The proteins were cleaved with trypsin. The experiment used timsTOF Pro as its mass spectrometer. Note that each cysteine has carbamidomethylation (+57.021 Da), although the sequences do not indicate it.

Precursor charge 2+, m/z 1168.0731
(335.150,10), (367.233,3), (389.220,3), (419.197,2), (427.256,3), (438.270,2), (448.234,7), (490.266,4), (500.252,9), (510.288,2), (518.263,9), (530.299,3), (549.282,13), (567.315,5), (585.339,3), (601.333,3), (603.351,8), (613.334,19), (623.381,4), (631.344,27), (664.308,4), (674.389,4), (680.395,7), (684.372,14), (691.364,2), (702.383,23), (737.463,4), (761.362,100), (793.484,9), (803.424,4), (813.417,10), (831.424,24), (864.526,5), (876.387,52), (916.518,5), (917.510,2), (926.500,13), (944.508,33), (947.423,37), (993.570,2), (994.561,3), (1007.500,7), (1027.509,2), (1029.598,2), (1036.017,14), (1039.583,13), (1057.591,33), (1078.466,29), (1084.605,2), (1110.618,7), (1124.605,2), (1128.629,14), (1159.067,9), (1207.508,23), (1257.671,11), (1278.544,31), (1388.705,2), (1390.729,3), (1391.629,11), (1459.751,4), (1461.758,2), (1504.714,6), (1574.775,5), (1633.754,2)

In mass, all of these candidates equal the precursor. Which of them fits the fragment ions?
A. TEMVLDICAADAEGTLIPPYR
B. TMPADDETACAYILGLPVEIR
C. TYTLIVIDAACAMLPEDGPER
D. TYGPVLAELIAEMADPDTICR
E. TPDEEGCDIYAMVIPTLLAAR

Select D (TYGPVLAELIAEMADPDTICR).

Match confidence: almost certain, 99%
Annotation: 335.150: y2, 448.234: y3, 549.282: y4, 664.308: y5, 761.362: y6, 876.387: y7, 947.423: y8, 1078.466: y9, 1207.508: y10, 1278.544: y11, 1391.629: y12, 1504.714: y13, 1633.754: y14, 1007.500: y18^2+, 1036.017: y19^2+, 419.197: b4, 518.263: b5, 631.344: b6, 702.383: b7, 831.424: b8, 944.508: b9, 1057.591: b10, 1128.629: b11, 1257.671: b12, 1388.705: b13, 1459.751: b14, 1574.775: b15, 1027.509: y19-NH3^2+, 500.252: b5-H2O, 613.334: b6-H2O, 684.372: b7-H2O, 813.417: b8-H2O, 926.500: b9-H2O, 1039.583: b10-H2O, 1110.618: b11-H2O, 490.266: a5, 603.351: a6, 674.389: a7, 803.424: a8, 916.518: a9, 1029.598: a10, 1159.067: precursor-H2O^2+, 367.233: internal-GPVL, 427.256: internal-LAEL